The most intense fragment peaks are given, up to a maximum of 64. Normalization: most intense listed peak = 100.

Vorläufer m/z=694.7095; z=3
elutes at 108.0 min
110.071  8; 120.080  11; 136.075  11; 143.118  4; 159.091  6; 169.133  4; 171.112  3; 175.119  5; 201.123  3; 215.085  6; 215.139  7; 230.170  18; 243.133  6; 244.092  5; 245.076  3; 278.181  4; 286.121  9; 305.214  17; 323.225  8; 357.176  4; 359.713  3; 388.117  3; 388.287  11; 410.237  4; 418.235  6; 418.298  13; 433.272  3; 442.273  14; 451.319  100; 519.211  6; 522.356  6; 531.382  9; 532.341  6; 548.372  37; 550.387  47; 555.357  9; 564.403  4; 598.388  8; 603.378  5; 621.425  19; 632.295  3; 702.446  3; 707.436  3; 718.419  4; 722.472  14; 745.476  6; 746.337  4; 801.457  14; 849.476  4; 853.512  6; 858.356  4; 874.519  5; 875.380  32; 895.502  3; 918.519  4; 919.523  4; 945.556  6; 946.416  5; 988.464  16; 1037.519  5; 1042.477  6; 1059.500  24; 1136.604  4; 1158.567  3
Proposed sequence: LEEM(ox)INELAVAMTAVK(tmtpro) (firm, 99%)
Calculated monoisotopic mass: 2081.1073 Da | Bond coverage: 13 of 15 | Taxon: Mus musculus | Precursor neutral mass: 2081.107 Da | Order not shown by the fragments: L1-E2, E3-M4
Labelled peaks:
143.12,int(AV-CO)
171.11,int(AV)
215.14,a2
243.13,b2
244.09,int(NE)
305.21,cleaved tag
357.18,int(INE)
451.32,y1
519.21,b4
550.39,y2
621.43,y3
632.30,b5
722.47,y4
746.34,b6
853.51,y5
858.36,b7-NH3
875.38,b7
988.46,b8
1042.48,b9-NH3
1059.50,b9
1158.57,b10

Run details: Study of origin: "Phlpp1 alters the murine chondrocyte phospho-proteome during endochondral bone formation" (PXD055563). In terms of species, the sample is from Mus musculus. The sample: material: chondrocytes; extract: total protein (unenriched); fraction: 01. Proteins were digested with trypsin. The peptides were measured on Orbitrap Fusion Lumos.